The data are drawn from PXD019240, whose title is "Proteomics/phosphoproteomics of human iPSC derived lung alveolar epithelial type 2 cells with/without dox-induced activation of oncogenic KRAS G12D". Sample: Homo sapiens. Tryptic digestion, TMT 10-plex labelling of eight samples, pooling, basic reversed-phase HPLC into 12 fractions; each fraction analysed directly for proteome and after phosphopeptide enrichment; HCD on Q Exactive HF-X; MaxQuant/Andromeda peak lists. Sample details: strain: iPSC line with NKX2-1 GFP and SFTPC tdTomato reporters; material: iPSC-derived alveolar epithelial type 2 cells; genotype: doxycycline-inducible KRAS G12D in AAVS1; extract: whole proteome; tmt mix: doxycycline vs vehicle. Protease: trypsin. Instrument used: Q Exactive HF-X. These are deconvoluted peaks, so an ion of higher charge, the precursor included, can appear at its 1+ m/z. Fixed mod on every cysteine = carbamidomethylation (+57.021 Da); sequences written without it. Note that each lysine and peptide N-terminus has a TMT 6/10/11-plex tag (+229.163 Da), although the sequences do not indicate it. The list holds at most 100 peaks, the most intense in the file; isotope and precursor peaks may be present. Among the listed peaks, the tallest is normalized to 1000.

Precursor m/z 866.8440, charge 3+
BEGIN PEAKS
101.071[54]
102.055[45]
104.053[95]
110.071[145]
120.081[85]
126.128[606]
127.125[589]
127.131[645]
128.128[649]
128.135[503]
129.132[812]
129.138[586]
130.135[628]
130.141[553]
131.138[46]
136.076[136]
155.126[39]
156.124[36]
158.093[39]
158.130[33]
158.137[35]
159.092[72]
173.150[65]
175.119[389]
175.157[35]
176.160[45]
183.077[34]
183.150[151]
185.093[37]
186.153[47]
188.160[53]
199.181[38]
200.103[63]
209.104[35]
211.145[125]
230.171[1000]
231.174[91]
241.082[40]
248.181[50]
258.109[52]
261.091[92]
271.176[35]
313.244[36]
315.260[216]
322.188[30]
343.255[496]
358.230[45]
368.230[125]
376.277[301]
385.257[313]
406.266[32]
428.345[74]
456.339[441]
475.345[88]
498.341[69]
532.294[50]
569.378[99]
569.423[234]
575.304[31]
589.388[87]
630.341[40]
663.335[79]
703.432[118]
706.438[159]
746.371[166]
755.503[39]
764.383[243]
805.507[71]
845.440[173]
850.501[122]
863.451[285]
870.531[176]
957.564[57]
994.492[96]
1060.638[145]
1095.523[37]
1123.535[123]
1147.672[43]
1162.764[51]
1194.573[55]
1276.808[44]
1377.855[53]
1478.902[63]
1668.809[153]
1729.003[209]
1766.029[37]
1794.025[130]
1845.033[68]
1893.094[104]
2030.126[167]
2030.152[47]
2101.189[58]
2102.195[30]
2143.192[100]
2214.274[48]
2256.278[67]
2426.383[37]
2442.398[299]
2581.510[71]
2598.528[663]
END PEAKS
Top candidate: LIIWDSYTTNKVHAIPLR
Reliability: 0.99
Not ruled out: none close
Modifications: only the fixed ones | Elemental formula: C116[13C]8H198N28[15N]2O30 | Monoisotopic mass: 2597.5099 Da | Error: +0.1 ppm | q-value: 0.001 | Observed mass: 2597.510 Da | Stretches of unproven order: P16-L17
What each peak is: 175.119 is y1 | 385.257 is y3 | 498.341 is y4 | 569.378 is y5 | 706.438 is y6 | 805.507 is y7 | 1162.764 is y8 | 1276.808 is y9 | 1377.855 is y10 | 1478.902 is y11 | 1729.003 is y13 | 2143.192 is y16 | 2256.278 is y17 | 343.255 is b1 | 456.339 is b2 | 569.423 is b3 | 755.503 is b4 | 870.531 is b5 | 957.564 is b6 | 1794.025 is b11 | 1893.094 is b12 | 2030.152 is b13 | 2101.189 is b14 | 2214.274 is b15 | 158.093 is y1-NH3 | 271.176 is y2-NH3 | 368.230 is y3-NH3 | 315.260 is a1 | 428.345 is a2 | 1766.029 is a11 | 2598.528 is p | 183.150 is internal IP-CO | 209.104 is internal HA | 211.145 is internal IP | 322.188 is internal HAI | 110.071 is imm(H) | 136.076 is imm(Y) | 159.092 is imm(W) | 230.171 is tag ion | 126.128 is reporter | 127.125 is reporter | 127.131 is reporter | 128.128 is reporter | 128.135 is reporter | 129.132 is reporter | 129.138 is reporter | 130.135 is reporter | 130.141 is reporter | 131.138 is reporter | 231.174 is tag ion M+1 | 2102.195 is b14 M+1